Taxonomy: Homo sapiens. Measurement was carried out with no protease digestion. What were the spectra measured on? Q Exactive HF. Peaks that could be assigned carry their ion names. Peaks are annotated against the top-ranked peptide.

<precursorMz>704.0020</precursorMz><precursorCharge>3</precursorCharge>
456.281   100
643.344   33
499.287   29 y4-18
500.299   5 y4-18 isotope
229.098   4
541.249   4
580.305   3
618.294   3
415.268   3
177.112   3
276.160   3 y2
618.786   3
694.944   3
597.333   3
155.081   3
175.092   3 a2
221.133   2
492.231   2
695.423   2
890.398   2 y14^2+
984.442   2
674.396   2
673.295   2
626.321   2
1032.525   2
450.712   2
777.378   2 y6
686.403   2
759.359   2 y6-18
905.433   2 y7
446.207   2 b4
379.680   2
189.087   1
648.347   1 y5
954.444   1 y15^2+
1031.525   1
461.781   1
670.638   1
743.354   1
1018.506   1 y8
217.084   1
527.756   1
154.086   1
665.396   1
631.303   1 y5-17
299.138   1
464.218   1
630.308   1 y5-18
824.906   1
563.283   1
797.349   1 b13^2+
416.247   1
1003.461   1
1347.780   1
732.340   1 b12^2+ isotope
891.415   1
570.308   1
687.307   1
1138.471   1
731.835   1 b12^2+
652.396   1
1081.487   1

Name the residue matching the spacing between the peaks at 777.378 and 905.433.
Subtraction gives 128.055, which matches the residue mass of glutamine (Q) (128.059).

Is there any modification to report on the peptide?
No, nothing to report.

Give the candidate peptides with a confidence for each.
AMKDEEKMEIQEMQLKE, 0.99

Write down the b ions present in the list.
b4, b12 and b13.

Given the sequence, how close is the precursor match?
Using the theoretical m/z of 704.0003, one obtains an error of +2.3 ppm.